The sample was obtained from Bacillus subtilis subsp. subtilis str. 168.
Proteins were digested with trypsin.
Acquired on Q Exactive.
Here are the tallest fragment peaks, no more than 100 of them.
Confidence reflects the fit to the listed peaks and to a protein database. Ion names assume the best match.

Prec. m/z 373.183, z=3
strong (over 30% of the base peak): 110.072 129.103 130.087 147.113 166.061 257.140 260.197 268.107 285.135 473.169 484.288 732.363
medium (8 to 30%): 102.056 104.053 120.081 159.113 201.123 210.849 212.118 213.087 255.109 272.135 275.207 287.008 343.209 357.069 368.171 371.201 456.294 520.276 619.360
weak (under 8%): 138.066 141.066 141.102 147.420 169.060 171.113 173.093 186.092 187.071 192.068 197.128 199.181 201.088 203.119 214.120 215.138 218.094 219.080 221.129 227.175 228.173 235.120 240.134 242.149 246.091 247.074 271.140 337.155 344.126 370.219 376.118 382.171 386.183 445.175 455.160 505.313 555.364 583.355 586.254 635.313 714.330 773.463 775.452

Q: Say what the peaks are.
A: {"147.113": "y1", "260.197": "y2", "520.276": "y4", "635.313": "y5", "732.363": "y6", "386.183": "b3", "129.103": "y1-H2O", "130.087": "y1-NH3", "368.171": "b3-H2O", "221.129": "a2", "344.126": "int. PDM", "376.118": "int. DME", "473.169": "int. PDME", "586.254": "int. PDMEI", "102.056": "E immonium", "104.053": "M immonium", "110.072": "H immonium", "120.081": "F immonium"}

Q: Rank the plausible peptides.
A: TFHPDMEIK 0.99